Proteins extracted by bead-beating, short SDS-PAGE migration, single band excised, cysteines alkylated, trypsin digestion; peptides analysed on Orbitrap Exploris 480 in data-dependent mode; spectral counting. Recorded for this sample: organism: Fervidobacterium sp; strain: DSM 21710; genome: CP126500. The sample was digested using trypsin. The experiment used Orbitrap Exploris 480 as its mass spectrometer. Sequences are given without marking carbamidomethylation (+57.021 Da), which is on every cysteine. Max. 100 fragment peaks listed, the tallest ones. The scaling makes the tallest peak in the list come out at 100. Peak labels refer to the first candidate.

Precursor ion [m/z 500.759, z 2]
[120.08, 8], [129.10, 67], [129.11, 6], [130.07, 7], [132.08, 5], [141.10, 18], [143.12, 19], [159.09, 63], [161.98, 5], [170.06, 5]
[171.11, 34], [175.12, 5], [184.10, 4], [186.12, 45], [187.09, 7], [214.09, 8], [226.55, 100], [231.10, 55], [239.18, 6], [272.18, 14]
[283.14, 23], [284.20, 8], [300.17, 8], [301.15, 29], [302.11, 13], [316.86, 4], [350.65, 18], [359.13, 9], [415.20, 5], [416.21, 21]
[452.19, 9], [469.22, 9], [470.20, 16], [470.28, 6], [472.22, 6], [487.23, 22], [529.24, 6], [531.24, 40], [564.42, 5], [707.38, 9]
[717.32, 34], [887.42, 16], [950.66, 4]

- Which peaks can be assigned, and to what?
  y2 231.10, y4 416.21, y5 531.24, y6 717.32, y8 887.42, b2 171.11, b3 284.20, b4 470.28, y6-NH3²⁺ 350.65, a2 143.12, int. DGK 301.15, int. WDG 359.13, int. LWD 415.20, int. GLWD 472.22, int. WDGK 487.23, imm. W 159.09

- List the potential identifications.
  LGLWDGKPD
Match confidence: high, 85%
Also possible: IGLWDGKPD - very low, 10%

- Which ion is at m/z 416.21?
  The identity of the m/z 416.21 peak is y4: the last 4 residues (GKPD), charge 1+.

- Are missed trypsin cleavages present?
  No, none.

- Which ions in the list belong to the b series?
  b2, b3 and b4.